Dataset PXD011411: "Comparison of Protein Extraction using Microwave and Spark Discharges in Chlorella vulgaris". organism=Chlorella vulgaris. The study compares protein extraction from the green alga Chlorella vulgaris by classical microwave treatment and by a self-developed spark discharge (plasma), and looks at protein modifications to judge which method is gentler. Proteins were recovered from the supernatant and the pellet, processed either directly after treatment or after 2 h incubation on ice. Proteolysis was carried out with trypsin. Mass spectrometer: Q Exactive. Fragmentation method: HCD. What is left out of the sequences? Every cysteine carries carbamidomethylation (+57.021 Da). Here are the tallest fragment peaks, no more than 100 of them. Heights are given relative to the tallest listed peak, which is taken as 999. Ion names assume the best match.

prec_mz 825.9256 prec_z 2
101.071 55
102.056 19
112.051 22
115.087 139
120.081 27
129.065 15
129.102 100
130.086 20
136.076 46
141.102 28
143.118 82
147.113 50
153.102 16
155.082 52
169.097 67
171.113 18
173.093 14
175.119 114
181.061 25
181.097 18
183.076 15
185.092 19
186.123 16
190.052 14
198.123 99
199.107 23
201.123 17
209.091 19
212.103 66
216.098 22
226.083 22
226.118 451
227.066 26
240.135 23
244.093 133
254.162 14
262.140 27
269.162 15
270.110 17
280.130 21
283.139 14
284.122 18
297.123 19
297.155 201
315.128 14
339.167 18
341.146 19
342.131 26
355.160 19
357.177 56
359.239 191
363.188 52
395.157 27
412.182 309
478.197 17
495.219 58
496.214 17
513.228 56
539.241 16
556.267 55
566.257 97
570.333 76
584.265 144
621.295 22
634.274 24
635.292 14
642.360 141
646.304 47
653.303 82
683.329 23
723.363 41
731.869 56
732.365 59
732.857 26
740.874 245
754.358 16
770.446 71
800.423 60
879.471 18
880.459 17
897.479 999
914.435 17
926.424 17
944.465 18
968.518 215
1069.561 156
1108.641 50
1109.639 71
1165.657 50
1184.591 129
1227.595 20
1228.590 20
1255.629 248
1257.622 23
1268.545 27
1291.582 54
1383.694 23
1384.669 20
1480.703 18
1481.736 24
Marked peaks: y1 = 175.119; y3 = 359.239; y6 = 642.360; y8 = 800.423; y9 = 897.479; y10 = 968.518; y11 = 1069.561; y12 = 1184.591; y13 = 1255.629; y14 = 1383.694; y15(2+) = 740.874; b2 = 171.113; b7 = 683.329; y9-H2O = 879.471; y9-NH3 = 880.459; y15-H2O(2+) = 731.869; y15-NH3(2+) = 732.365; b2-H2O = 153.102; a2 = 143.118; internal AP-CO = 141.102; internal PG = 155.082; internal AP = 169.097; internal TA = 173.093; internal TP-H2O = 181.097; internal PQ-CO = 198.123; internal TP = 199.107; internal PQ = 226.118; internal PAD = 284.122; internal PQA = 297.155; internal QAD = 315.128; internal PADA = 355.160; internal PQAD = 412.182; internal PQADT = 513.228; internal PQADTA = 584.265; imm Q = 101.071
Ranked matches:
- AVPQADTAPGTPADALR, 99%
Mods: none | Chemical formula: C70H115N21O25 | Theoretical neutral mass: 1649.8373 Da | Error: -0.4 ppm | Bond coverage: 11 of 16 | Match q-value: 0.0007 | Taxon: Chlorella vulgaris | Observed mass: 1649.837 Da | Stretches of unproven order: A1-V2, G10-T11, P12-D14, A15-L16